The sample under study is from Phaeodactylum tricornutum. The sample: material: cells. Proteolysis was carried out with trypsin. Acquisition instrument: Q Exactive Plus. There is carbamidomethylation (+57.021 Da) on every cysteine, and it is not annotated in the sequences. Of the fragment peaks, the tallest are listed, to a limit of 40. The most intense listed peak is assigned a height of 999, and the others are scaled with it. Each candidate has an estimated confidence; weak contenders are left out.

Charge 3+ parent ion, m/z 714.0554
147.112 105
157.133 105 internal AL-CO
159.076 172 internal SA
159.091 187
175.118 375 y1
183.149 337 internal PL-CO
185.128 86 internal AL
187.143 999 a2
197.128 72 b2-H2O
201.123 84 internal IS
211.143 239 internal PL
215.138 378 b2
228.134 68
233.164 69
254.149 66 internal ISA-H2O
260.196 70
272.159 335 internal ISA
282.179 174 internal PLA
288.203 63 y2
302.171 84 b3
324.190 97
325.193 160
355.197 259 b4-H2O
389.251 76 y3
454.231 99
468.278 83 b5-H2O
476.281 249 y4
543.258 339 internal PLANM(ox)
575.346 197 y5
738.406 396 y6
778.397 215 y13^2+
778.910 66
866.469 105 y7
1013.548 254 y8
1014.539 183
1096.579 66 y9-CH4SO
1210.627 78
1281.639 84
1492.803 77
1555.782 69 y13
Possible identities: {"TISALVPLANM(ox)FQYVSTLR": 0.99}
Modified residues: oxidation on M11 | Formula: C97H158N24O28S | Protein: Elongation factor G, mitochondrial (PHATRDRAFT_11189, B7FVU7) | Residues: 674-692 | Protein's organism: Phaeodactylum tricornutum